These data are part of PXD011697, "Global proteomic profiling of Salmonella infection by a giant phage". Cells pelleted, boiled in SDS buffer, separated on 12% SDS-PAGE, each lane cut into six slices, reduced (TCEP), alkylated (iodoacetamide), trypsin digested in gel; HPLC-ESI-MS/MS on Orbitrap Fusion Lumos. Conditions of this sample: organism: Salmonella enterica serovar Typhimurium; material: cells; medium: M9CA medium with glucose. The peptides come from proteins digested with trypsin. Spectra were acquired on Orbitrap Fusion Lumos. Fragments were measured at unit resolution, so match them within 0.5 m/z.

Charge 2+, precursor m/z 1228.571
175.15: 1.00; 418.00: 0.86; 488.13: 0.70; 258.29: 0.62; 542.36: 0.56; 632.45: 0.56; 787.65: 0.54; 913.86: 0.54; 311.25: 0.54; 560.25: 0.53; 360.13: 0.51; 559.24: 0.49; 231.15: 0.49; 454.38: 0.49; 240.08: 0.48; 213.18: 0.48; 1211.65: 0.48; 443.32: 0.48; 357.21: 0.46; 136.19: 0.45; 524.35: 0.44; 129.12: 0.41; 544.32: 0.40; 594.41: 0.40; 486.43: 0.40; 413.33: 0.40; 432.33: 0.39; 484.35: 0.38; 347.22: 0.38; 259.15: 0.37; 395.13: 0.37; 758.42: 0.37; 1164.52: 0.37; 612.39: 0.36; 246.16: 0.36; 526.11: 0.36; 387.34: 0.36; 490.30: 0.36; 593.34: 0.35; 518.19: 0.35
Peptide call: TEEQASSVEETAASM[Oxidation]EQITATVK (confidence 85%)
Modifications: oxidation on M15; Elemental formula: C99H166N26O44S; Matched intensity: 23%
Peak assignments: y1-H2O 129.12 | b2-H2O 213.18 | b2 231.15 | y2 246.16 | y3 347.22 | b3 360.13 | b4 488.13 | b5 559.24 | y6 632.45